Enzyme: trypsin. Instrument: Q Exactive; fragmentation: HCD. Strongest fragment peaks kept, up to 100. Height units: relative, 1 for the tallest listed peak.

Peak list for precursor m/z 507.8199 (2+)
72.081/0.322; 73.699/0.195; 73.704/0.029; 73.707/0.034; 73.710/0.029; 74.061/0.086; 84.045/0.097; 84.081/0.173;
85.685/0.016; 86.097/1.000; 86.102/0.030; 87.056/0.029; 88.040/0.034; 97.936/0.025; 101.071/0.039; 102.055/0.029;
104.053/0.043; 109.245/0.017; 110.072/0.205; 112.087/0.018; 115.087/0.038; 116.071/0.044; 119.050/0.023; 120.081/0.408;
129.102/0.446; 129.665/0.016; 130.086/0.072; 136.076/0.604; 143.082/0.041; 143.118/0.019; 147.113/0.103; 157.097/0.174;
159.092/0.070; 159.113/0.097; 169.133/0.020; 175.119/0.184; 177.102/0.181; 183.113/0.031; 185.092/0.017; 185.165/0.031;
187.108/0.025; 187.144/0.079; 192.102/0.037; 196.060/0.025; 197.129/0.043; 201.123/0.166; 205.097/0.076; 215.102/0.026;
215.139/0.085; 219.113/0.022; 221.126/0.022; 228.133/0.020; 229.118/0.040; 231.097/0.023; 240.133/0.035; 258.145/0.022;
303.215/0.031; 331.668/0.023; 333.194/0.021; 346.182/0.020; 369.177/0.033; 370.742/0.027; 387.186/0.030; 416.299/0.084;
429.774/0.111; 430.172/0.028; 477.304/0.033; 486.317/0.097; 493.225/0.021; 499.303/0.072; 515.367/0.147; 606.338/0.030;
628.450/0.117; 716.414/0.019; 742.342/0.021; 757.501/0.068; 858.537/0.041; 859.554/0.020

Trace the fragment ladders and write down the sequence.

The precursor at m/z 507.8199, charge 2+, has a neutral mass of 1013.625 Da.

Series: y; read from: C-terminus; start: water plus a proton (19.018):
y1 175.119: +156.101 = R
y2 303.215: +128.096 = K
y3 416.299: +113.084 = L/I
y4 515.367: +99.068 = V
y5 628.450: +113.083 = L/I
y6 757.501: +129.051 = E
y7 858.537: +101.036 = T
The last y ion falls 156.10 short of MH+, which corresponds to a gap that may be R, or G + V (this step gives no order)

Take a proton (1.007) as the start and read the b series from the N-terminus:
b? 157.097: +156.090 = a gap that may be R, or G + V (this step gives no order)
b? 258.145: +101.048 = T
b? 387.186: +129.041 = E

Reading, N- to C-terminus: {156.090}TELVLKR (unresolved stretches are given as masses). Leu and Ile weigh the same, so both are written L.

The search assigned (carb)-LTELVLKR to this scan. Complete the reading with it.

- (carb)-L: calculated 156.090, observed 156.090
Its calculated mass is 1013.623 Da, and the precursor gives 1013.625.

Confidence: high, 90%
Annotation: 175.119 = y1 | 303.215 = y2 | 416.299 = y3 | 515.367 = y4 | 628.450 = y5 | 757.501 = y6 | 858.537 = y7 | 429.774 = y7++ | 157.097 = b1 | 258.145 = b2 | 387.186 = b3 | 370.742 = y6-NH3++ | 240.133 = b2-H2O | 369.177 = b3-H2O | 129.102 = a1 | 499.303 = prec-NH3++ | 231.097 = int(TE) | 72.081 = immonium V | 74.061 = immonium T | 84.045 = immonium E-H2O | 84.081 = immonium K-NH3 | 86.097 = immonium L/I | 102.055 = immonium E | 112.087 = immonium R-NH3